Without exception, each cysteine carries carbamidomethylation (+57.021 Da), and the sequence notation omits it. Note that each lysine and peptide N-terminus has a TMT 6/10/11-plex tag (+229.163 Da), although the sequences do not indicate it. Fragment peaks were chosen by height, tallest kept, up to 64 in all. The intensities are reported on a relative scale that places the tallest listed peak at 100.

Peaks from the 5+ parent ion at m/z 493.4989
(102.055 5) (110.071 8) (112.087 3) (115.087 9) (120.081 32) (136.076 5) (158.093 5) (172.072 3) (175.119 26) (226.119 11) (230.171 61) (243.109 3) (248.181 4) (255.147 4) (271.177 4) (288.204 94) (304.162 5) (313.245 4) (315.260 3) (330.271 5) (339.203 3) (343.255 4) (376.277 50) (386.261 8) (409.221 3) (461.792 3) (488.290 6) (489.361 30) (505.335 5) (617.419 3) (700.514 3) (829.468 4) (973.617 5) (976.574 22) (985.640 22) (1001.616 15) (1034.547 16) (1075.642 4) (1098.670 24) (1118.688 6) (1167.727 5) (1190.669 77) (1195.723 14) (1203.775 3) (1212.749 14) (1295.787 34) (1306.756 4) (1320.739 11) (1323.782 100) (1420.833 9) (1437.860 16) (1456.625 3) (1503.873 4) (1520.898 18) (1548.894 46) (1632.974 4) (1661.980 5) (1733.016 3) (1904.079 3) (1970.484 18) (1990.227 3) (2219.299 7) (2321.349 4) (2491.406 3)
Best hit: RKEEPPQPQLANGALK
Probability correct: 0.99
Chemical formula: C101[13C]12H190N27[15N]3O30 | Theoretical neutral mass: 2462.4578 Da | Intensity explained: 47% | Bonds covered: 12 of 15 | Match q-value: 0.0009 | Source protein: GEL complex subunit OPTI (RAB5IF, Q9BUV8) | Position in protein: 6-21 | Protein's organism: Homo sapiens | Stretches of unproven order: R1-E4
Peak annotations:
- b7, 1323.782
- intact tag, 230.171
- y1, 376.277
- b9, 1548.894
- a7, 1295.787
- y2, 489.361
- b5, 1098.670
- a9, 1520.898
- b4, 1001.616
- b6, 1195.723
- b8, 1420.833
- b10, 1661.980
- a6, 1167.727
- Imm-E, 102.055
- a4, 973.617
- b7-NH3, 1306.756
- internal PQL, 339.203
- b13, 1904.079
- y4, 617.419
- b11, 1733.016
- internal ANG, 243.109
- Imm-R-NH3, 112.087

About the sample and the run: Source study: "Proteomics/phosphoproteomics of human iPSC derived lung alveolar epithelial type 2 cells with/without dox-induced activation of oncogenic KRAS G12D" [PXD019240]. Material from Homo sapiens was analysed. The sample: strain: iPSC line with NKX2-1 GFP and SFTPC tdTomato reporters; material: iPSC-derived alveolar epithelial type 2 cells; genotype: doxycycline-inducible KRAS G12D in AAVS1; extract: whole proteome; tmt mix: doxycycline vs vehicle. Enzyme: trypsin. Data were collected on Q Exactive HF-X. Charge deconvolution was applied to those fragments whose charge was readable.